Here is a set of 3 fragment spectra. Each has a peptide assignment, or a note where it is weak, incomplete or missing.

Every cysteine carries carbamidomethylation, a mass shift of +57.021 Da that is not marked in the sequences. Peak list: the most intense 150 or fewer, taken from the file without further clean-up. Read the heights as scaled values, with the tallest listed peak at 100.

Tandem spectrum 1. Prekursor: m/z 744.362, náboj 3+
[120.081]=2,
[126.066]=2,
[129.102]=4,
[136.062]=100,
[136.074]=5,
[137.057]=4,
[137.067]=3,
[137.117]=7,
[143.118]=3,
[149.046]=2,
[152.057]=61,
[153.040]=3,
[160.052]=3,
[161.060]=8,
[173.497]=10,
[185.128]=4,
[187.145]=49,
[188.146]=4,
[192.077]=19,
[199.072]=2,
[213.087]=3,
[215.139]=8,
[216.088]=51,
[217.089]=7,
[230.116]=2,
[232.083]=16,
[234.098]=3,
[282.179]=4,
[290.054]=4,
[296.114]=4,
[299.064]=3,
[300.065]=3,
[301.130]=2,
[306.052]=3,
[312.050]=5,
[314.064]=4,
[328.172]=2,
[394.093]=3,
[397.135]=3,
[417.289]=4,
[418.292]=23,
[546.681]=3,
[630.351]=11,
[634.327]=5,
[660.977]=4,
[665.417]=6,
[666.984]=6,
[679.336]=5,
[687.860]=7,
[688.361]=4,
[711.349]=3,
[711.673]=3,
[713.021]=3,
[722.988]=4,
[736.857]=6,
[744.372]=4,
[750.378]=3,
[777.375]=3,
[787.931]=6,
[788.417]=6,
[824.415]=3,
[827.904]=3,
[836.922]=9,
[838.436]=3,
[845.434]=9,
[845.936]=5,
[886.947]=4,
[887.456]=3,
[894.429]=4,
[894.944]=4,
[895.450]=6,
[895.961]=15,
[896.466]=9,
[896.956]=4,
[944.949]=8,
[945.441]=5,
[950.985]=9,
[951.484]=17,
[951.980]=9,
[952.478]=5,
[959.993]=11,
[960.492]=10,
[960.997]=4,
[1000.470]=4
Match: unknown
Observed mass: 2230.064 Da

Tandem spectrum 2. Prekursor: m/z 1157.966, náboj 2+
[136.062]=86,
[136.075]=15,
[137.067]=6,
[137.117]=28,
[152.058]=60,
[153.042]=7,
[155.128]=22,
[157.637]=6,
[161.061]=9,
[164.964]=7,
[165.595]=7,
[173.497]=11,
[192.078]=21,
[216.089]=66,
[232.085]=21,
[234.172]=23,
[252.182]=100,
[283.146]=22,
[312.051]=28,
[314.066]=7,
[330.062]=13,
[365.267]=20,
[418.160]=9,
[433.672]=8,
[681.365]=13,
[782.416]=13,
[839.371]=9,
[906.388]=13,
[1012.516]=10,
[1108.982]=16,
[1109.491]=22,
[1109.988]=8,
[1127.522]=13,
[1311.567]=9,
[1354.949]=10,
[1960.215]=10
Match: YFDNK[Label:13C(6)15N(2)]DDDS[Phospho]DTETSNDLPK[Label:13C(6)15N(2)]
Estimated probability: 98%
Matched intensity: 49%; Cleavages seen: 8 of 18; Protein: Zinc finger protein 639 (ZNF639, Q9UID6); Residues: 52-70; Observed mass: 2313.917 Da
Peaks accounted for: y1 = 155.13 | y2 = 252.18 | y3 = 365.27 | y6 = 681.37 | y7 = 782.42 | y9 = 1012.52 | y10 = 1127.52 | b7 = 906.39 | y1-H2O = 137.12 | y2-H2O = 234.17 | y12-H3PO4 = 1311.57 | y15-H3PO4++ = 839.37 | a2 = 283.15 | p-H3PO4++ = 1108.98 | internal TSND = 418.16 | immonium Y = 136.08 | p-H3PO4++ 13C = 1109.49 | p-H3PO4++ 13C2 = 1109.99

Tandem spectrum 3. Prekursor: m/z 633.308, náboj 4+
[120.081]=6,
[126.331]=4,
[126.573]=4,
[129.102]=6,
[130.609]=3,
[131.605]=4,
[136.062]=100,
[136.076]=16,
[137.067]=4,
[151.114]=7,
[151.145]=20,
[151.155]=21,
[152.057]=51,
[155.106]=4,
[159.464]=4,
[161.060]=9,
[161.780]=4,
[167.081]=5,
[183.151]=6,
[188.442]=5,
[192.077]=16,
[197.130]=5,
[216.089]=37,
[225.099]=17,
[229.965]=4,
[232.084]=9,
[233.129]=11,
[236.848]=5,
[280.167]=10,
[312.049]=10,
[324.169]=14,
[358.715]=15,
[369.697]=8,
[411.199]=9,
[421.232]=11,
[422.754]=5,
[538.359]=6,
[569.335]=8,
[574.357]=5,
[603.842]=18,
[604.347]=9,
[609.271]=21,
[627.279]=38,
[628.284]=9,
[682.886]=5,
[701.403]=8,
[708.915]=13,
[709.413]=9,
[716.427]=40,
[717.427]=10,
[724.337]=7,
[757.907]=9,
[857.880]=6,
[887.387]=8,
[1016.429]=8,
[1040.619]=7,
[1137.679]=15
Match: SHVSSEPYEPIS[Phospho]PPQVPVVHEK[Label:13C(6)15N(2)]
Estimated probability: 99%
Matched intensity: 42%; Cleavages seen: 11 of 21; Protein: Nuclear receptor corepressor 1 (NCOR1, O75376); Residues: 2140-2161; Observed mass: 2529.203 Da
Peaks accounted for: y3 = 421.23 | y6 = 716.43 | y6++ = 358.72 | y9 = 1040.62 | y10 = 1137.68 | y10++ = 569.34 | y13++ = 757.91 | b2 = 225.10 | b3 = 324.17 | b4 = 411.20 | b6 = 627.28 | b7 = 724.34 | b8 = 887.39 | b9 = 1016.43 | y11-H3PO4++ = 603.84 | y13-H3PO4++ = 708.92 | b6-H2O = 609.27 | immonium Y = 136.08 | y11-H3PO4++ 13C = 604.35 | b6 13C = 628.28 | y13-H3PO4++ 13C = 709.41 | y6 13C = 717.43

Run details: The sample material stems from Homo sapiens. Source instrument: Orbitrap Fusion.